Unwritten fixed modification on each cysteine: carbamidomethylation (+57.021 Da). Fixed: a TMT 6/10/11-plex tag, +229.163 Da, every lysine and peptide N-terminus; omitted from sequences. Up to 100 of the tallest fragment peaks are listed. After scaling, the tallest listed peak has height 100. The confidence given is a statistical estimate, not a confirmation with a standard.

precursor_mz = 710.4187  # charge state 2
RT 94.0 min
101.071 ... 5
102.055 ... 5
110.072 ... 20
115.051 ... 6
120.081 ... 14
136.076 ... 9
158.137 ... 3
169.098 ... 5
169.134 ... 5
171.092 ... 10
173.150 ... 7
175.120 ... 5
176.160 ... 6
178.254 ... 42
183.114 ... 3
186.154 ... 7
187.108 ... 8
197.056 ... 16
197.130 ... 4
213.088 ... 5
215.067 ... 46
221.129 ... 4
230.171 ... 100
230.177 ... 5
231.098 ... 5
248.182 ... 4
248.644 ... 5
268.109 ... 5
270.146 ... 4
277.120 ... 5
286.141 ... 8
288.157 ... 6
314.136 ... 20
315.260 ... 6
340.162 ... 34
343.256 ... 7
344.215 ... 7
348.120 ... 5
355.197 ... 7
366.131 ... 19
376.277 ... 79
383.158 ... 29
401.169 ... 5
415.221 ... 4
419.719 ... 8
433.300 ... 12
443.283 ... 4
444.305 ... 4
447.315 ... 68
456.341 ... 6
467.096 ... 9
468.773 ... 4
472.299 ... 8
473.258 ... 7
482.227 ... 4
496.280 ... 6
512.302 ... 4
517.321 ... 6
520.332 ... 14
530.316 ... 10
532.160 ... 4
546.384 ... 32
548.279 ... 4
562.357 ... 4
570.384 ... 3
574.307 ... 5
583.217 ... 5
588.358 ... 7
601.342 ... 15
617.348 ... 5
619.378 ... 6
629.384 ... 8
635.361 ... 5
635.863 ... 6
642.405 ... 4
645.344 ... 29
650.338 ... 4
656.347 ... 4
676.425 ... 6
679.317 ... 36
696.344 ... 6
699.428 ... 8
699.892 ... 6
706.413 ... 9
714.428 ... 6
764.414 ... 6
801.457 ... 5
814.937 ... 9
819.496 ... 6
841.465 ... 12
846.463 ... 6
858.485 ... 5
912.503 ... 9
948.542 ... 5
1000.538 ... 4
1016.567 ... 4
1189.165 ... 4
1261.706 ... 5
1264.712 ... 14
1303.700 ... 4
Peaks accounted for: 376.277 (y1), 562.357 (y2), 619.378 (y3), 706.413 (y4), 819.496 (y5), 948.542 (y6), 343.256 (b1), 472.299 (b2), 601.342 (b3), 714.428 (b4), 801.457 (b5), 858.485 (b6), 315.260 (a1), 444.305 (a2), 102.055 (immonium E), 230.171 (intact tag)
Proposed peptide: LQ[Deamidated]EISGWK - confident, 99%
PTMs: deamidation on Q2; Chemical formula: C60[13C]8H108N12[15N]2O18; Calculated mass: 1418.8175 Da; Bond coverage: 7 of 7; Source protein: CO dehydrogenase/acetyl-CoA synthase delta subunit, TIM barrel (Dhaf_2796, B8FXA1); Position in protein: 415-422; Organism: Desulfitobacterium hafniense; Precursor neutral mass: 1418.823 Da

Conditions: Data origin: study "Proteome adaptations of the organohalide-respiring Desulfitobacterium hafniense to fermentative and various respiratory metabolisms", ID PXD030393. The analysed material came from Desulfitobacterium hafniense DCB-2. Proteolytic enzyme: trypsin. Mass spectrometer Orbitrap Fusion Lumos, fragmentation HCD.